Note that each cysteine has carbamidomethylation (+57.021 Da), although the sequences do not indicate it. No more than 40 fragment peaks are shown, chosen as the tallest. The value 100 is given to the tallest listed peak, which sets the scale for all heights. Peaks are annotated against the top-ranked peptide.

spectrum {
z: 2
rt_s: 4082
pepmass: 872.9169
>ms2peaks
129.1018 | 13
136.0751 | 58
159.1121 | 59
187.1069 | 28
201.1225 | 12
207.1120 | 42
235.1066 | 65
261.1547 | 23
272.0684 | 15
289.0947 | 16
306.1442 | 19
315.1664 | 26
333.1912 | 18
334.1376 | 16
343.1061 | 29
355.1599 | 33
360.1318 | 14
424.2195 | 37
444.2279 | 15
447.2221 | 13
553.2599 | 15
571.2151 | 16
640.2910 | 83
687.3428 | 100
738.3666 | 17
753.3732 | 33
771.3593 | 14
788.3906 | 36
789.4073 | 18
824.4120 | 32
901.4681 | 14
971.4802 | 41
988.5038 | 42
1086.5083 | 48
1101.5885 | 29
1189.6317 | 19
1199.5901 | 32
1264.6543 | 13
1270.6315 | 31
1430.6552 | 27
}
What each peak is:
mz,ion
261.15,y2
424.22,y3
553.26,y4
640.29,y5
753.37,y6
824.41,y7
971.48,y8
1086.51,y9
1199.59,y10
1270.63,y11
1430.66,y12
187.11,b2
315.17,b3
129.10,y1-H2O
159.11,a2
201.12,internal IS
289.09,internal QC
334.14,internal DFA
360.13,internal QCA
447.22,internal ALDF
136.08,immonium Y
ID: SVQCALDFAISEYNK
Chance of being right: 99%
Formula: C76H117N19O26S
Calculated mass: 1743.8138 Da
Precursor error: +3.1 ppm
Cleavages seen: 12 of 14
Protein's organism: Homo sapiens
Probably mixed in: YAASSYLSLTPEQWK (2+, m/z 872.43): b2 235.11, b3 306.14, y2 333.19, y5 687.34, y6 788.39, y8 988.50, y9 1101.59, y10 1264.65

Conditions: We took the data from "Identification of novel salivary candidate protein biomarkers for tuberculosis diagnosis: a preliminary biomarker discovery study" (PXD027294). The sample originates from Homo sapiens. Salivary proteins methanol/chloroform precipitated, FASP trypsin digestion, C18 desalting; nanoLC C18 (60 min 6-40% acetonitrile gradient) on Q Exactive Orbitrap, top-10 data-dependent acquisition, positive mode. Sample details: material: saliva. The protease here was trypsin. Mass spectrometer: Q Exactive. Fragmentation method: HCD.